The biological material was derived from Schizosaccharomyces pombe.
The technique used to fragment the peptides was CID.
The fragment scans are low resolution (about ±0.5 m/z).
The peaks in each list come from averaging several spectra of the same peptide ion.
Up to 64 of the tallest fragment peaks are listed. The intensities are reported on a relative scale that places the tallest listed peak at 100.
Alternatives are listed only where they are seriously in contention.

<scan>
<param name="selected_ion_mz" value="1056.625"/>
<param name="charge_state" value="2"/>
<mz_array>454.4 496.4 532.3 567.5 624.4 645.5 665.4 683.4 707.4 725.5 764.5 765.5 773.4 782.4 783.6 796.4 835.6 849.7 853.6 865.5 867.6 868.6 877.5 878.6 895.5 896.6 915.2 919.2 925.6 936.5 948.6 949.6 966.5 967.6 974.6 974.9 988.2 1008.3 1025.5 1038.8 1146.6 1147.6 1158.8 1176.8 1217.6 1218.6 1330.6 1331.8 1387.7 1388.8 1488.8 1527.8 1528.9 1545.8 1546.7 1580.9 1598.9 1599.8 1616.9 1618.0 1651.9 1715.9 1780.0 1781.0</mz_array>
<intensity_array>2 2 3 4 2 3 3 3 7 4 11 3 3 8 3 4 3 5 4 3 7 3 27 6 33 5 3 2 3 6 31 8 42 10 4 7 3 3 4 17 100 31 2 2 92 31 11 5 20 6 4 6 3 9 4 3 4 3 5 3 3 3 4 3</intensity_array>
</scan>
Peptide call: IVAIVAGTGIAPIYQLAQSVK (confidence 99%)
Modified residues: none
Calculated mass: 2111.2354 Da
Intensity explained: 85%
Source protein: Uncharacterized FAD-binding protein C17H9.12c (SPAC17H9.12c, O13809)
Order not fixed by the main ion series: I1-I4, P12-I13, Q15-L16, S19-K21
Matched peaks:
ion	m/z
b5	496.4
y5	532.3
b7	624.4
b8-H2O	707.4
b8	725.5
y15-H2O++ or b9-H2O	764.5
y7	773.4
b9	782.4
b9 13C	783.6
b10-H2O	877.5
b10-H2O 13C	878.6
b10	895.5
b10 13C	896.6
y8	936.5
b11-H2O	948.6
b11-H2O 13C	949.6
b11	966.5
b11 13C	967.6
y10	1146.6
y10 13C	1147.6
b13-H2O	1158.8
b13	1176.8
y11	1217.6
y11 13C	1218.6
y12	1330.6
y13	1387.7
y13 13C	1388.8
y14	1488.8
y15-H2O	1527.8
y15-H2O 13C	1528.9
y15	1545.8
y15 13C	1546.7
b16	1580.9
y16-H2O	1598.9
y16	1616.9
y16 13C	1618.0
b17	1651.9
y17	1715.9
b18	1780.0
b18 13C	1781.0